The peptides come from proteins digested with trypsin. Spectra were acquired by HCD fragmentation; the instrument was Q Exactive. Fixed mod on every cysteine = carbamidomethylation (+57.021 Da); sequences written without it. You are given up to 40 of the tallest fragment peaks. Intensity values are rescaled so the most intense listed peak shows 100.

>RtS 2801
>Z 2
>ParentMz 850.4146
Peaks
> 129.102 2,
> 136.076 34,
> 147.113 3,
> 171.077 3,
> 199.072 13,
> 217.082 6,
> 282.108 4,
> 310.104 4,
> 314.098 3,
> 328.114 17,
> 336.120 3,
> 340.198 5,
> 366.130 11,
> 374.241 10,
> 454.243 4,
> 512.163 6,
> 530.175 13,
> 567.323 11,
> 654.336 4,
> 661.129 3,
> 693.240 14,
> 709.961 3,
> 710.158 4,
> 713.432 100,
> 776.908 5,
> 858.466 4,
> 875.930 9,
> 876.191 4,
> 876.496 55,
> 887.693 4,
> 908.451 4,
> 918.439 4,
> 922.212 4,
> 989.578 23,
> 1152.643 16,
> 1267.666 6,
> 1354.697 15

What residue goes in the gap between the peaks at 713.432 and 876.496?
The spacing comes out at 163.064. That corresponds to tyrosine (Y), residue mass 163.063.

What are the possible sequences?
ESESDYLYPK[GG]NLK
Estimated probability: 99%

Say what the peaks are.
713.43: y5 | 876.50: y6 | 136.08: imm Y | 989.58: y7 | 328.11: b3-H2O | 1152.64: y8 | 1354.70: y10 | 693.24: b6-H2O | 530.18: b5-H2O | 199.07: b2-H2O | 567.32: PK[GG]NL internal | 366.13: SDY internal | 374.24: y3 | 1267.67: y9 | 217.08: b2 | 340.20: PK[GG] internal | 454.24: PK[GG]N internal | 147.11: y1 | 129.10: y1-H2O